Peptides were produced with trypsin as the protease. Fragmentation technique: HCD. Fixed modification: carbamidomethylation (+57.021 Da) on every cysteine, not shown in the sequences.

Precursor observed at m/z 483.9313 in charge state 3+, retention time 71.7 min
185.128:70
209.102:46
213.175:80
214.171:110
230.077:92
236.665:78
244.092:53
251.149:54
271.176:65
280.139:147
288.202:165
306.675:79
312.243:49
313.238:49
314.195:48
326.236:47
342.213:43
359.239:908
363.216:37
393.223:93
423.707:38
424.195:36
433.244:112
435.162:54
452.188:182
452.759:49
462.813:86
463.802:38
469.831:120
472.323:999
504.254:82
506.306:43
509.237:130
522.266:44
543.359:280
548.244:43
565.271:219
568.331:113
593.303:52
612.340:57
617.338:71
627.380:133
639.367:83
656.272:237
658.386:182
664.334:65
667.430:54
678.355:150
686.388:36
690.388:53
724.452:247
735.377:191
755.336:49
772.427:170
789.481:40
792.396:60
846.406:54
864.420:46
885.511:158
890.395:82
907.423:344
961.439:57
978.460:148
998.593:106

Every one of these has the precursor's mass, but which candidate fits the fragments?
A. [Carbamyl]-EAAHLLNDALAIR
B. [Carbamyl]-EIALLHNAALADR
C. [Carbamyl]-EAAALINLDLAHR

Answer: A
Matched fragment ions of the b and y series: 18 for A, 1 for B and 4 for C.

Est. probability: 0.99
Marked peaks: 472.323 (y4), 359.239 (y3), 907.423 (b8), 543.359 (y5), 565.271 (b5), 452.188 (b4), 658.386 (y6), 772.427 (y7), 288.202 (y2), 885.511 (y8), 678.355 (b6), 978.460 (b9), 280.139 (AAH internal), 568.331 (y10++), 998.593 (y9), 393.223 (AAHL internal), 230.077 (ND internal), 639.367 (y12++), 890.395 (b8-NH3), 236.665 (y4++), 185.128 (AL internal), 271.176 (y2-NH3), 792.396 (b7), 961.439 (b9-NH3), 251.149 (HL internal), 244.092 (b2), 209.102 (AH internal), 342.213 (y3-NH3), 424.195 (a4)